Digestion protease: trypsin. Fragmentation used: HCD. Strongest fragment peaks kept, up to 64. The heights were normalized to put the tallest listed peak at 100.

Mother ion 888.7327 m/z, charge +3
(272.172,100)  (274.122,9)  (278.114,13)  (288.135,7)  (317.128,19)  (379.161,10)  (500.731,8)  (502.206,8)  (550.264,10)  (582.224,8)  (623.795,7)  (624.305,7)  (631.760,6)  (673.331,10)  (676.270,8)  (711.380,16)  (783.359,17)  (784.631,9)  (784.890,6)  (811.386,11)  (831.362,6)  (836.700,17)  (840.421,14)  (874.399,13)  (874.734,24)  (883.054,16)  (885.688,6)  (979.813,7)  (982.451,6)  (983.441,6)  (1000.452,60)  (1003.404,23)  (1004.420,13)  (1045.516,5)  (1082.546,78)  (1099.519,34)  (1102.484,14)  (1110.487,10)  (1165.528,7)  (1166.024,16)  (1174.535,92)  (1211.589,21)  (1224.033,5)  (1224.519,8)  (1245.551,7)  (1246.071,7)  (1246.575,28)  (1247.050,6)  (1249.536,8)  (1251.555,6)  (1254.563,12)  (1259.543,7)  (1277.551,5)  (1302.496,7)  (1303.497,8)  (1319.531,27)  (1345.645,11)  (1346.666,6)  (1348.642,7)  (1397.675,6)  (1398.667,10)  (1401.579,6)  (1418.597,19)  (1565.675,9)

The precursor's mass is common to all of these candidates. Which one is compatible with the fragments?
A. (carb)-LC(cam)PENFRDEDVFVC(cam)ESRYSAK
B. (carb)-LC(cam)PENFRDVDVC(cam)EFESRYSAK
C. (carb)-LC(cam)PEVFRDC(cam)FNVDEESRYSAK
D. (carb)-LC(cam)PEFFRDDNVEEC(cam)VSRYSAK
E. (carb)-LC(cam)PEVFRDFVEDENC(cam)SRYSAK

(A)

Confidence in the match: 99%
Fragment matches: 317.13 (b2) | 500.73 (y8++) | 550.26 (y9++) | 623.80 (y10++) | 673.33 (y11++) | 711.38 (y6) | 783.36 (y19+++) | 836.70 (y20+++) | 840.42 (y7) | 883.05 (precursor-NH3+++) | 982.45 (y8-H2O) | 1000.45 (y8) | 1099.52 (y9) | 1165.53 (y19-H2O++) | 1166.02 (y19-NH3++) | 1174.54 (y19++) | 1224.03 (b19++) | 1245.55 (y20-H2O++) | 1254.56 (y20++) | 1259.54 (b20++) | 1302.50 (b10-NH3) | 1303.50 (b10-NH3 isotope) | 1319.53 (b10) | 1345.65 (y11) | 1401.58 (b11-NH3) | 1418.60 (b11) | 1565.68 (b12)